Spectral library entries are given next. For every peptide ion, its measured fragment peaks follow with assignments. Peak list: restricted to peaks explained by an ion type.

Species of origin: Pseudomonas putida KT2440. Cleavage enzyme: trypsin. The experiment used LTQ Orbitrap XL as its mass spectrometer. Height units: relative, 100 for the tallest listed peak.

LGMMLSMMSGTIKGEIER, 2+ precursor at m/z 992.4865
175.118 : 20 y1; 302.152 : 32 b3;
433.190 : 16 b4; 603.308 : 29 y5;
841.914 : 7 y15^2; 1002.565 : 18 y9;
1089.587 : 78 y10; 1220.629 : 75 y11;
1351.671 : 40 y12; 1438.692 : 100 b14
Probability correct: 0.99

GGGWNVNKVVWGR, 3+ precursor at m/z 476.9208
115.050 : 25 b2; 159.091 : 89 Imm-W;
175.118 : 40 y1; 186.124 : 17 int NV-CO;
214.117 : 5 int NV; 216.112 : 17 int GW-CO;
232.139 : 10 y2; 244.108 : 10 int GW;
418.219 : 100 y3; 517.285 : 95 y4;
527.793 : 4 y9-NH3^2; 536.302 : 44 y9^2;
616.355 : 45 y5; 657.859 : 9 y11^2;
858.495 : 17 y7
Probability correct: 0.99